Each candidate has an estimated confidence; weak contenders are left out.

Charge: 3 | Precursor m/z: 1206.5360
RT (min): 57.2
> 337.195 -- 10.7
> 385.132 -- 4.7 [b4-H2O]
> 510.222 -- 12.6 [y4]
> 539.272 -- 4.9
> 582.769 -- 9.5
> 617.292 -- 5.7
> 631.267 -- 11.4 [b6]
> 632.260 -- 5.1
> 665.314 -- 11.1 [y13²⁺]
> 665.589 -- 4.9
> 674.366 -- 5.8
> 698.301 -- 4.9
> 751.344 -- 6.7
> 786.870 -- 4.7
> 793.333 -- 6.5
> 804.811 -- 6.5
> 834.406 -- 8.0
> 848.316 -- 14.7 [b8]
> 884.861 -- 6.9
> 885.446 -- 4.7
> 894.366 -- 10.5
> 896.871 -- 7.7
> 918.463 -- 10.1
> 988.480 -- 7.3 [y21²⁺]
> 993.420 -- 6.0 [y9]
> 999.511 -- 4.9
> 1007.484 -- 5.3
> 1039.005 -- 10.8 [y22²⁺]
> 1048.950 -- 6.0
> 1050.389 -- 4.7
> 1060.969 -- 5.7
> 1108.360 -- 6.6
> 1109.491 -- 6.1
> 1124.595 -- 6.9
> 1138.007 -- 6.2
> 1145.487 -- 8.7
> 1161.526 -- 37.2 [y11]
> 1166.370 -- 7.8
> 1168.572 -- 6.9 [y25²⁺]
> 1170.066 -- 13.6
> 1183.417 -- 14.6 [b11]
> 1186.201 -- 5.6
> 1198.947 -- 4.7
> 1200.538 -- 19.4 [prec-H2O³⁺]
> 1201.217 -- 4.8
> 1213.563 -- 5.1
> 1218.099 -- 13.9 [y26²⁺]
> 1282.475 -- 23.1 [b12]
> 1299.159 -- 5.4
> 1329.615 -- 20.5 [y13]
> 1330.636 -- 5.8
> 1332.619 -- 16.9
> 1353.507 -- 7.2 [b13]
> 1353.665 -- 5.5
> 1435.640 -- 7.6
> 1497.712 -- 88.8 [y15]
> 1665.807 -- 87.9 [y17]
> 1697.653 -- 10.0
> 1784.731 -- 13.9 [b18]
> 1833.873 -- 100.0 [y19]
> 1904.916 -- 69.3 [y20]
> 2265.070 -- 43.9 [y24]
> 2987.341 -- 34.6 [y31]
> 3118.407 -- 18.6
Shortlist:
1. DDATVEGC[Carbamidomethyl]DGYVASTTAAPAPAPAPAPAPM[Oxidation]PAAM[Oxidation]TDK, 0.90
Modifications: carbamidomethylation on C8, oxidation on M30 and oxidation on M34; Precursor mass error: -4.0 ppm; Intensity explained: 69%; Cleavages seen: 15 of 36; Neutral mass: 3616.586 Da; Residues the ladder does not order: D1-E6, G7-C8, D9-Y11, S14-T15, P19-A20, P21-A22, P23-A24, P25-A26, P27-A28, P29-A33, M34-K37

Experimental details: Digestion: trypsin. For these measurements the instrument was timsTOF Pro.